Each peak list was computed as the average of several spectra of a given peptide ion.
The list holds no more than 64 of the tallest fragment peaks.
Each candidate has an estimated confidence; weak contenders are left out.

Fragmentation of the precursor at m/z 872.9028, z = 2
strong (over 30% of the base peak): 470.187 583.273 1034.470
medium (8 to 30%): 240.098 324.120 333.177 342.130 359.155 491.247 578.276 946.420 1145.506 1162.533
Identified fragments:
m/z 333.177: y3 +DKA
m/z 491.247: y5 +SA
m/z 578.276: y6 +S
m/z 1034.470: y10
m/z 1162.533: y11 +Q
m/z 342.130: b3 +Q(pyro)TE
m/z 470.187: b4 +Q
m/z 583.273: b5 +L
m/z 946.420: y9-NH3
m/z 1145.506: y11-NH3
m/z 324.120: b3-H2O
m/z 359.155: int. TEQ
Possible peptides:
- Q(pyro)TEQLQAQQESSADKA [0.90]
Molecular formula: C70H113N21O31
Explained intensity: 96%
Bonds covered: 7 of 15
From protein: Putative symporter YfeH (yfeH, P39836)
Location: 317-332
Organism: Escherichia coli

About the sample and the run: The biological material was derived from Escherichia coli. Note that fragmentation was by HCD.